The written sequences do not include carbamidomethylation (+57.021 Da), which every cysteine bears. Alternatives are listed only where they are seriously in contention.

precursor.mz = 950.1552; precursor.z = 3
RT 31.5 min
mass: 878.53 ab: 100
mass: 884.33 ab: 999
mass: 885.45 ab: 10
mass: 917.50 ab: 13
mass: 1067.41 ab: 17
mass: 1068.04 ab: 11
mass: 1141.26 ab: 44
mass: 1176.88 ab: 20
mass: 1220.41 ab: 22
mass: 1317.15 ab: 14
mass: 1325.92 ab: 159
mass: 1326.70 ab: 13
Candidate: VVPNSAFGYNLETGKHLNFVSSENPK
Estimated probability: 60%
Peaks accounted for: 878.53: y24-H2O³⁺ or y24-NH3³⁺, 884.33: y24³⁺, 1141.26: y20²⁺, 1176.88: y21²⁺, 1220.41: y22²⁺, 1325.92: y24²⁺

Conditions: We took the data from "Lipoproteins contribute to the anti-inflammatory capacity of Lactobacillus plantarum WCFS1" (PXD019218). This one is from Lactiplantibacillus plantarum WCFS1. The sample: strain: WCFS1; material: culture supernatant proteins; medium: chemically defined medium; extract: TCA precipitation, SDS-PAGE gel slices; genotype: lgt deletion mutant; fraction: gel slice 5. Proteins were subjected to digestion with trypsin. Fragmentation by CID; spectra measured on LTQ Orbitrap. Fragment tolerance: 0.5 m/z.